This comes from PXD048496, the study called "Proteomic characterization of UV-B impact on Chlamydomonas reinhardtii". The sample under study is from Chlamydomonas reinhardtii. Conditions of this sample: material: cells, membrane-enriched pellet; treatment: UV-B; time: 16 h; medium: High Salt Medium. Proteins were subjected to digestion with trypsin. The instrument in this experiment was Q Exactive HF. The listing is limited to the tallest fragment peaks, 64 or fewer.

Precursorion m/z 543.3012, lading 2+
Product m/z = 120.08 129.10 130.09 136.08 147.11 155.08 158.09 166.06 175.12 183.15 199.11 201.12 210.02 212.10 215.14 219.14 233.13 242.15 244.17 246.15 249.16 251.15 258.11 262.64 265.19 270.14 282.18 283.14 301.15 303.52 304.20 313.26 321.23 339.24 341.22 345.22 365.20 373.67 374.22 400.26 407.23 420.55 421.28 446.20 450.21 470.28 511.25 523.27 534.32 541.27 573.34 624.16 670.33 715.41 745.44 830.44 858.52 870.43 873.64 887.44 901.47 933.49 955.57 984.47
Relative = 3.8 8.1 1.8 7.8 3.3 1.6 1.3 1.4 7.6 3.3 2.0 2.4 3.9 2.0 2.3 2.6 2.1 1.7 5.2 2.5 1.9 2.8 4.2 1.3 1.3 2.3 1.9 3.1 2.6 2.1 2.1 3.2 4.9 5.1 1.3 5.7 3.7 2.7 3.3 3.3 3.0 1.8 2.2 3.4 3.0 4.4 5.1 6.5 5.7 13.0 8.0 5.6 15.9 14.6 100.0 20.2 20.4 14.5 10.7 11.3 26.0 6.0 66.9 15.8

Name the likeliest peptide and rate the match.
{"IAADAALDAVR": 0.99}

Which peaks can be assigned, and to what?
901.47 [y9]; 830.44 [y8]; 715.41 [y7]; 573.34 [y5]; 175.12 [y1]; 345.22 [y3]; 158.09 [y1-NH3]
Probable co-eluting peptide: KPLPVFQVR, 2+, precursor 542.34. Ions: 339.24 [b3]; 745.44 [y6]; 858.52 [y7]; 955.57 [y8]